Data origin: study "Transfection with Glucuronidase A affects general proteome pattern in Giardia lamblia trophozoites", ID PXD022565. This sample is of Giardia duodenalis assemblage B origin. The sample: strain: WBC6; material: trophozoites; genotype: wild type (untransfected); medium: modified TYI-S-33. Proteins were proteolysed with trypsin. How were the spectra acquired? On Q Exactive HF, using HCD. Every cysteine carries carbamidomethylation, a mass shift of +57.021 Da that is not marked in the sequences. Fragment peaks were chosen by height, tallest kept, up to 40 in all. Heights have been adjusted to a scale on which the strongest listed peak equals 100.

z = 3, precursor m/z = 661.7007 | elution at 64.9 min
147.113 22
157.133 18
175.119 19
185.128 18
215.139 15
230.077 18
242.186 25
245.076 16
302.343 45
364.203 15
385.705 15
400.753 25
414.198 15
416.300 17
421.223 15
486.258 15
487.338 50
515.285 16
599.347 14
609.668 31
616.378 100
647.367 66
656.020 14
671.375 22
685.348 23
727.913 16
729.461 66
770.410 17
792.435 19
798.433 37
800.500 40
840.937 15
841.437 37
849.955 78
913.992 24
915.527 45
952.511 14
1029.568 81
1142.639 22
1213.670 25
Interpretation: [Carbamyl]-LKDELQALNDALEALRK, probability 0.85
Mods: carbamylation on the N-terminus
Calculated monoisotopic mass: 1982.0797 Da
Matched intensity: 78%
Backbone bonds with an ion: 16 of 16
Residues the ladder does not order: none
Identified fragments:
y5	616.378
y9	1029.568
y15++	849.955
y6	729.461
y4	487.338
y8	915.527
y7	800.500
b7	841.437
y16+++	609.668
y11	1213.670
y7++	400.753
y16++	913.992
y10	1142.639
y12++	671.375
y1	147.113
y14++	792.435
int AL-CO	157.133
int AL	185.128
int ND	230.077
y3	416.300
b6	770.410
y9++	515.285
int DE	245.076
y13++	727.913
int ALND	414.198
int KDEL	486.258
b15++	840.937
b6++	385.705
b7++	421.223
y5-NH3	599.347
p-NH3+++	656.020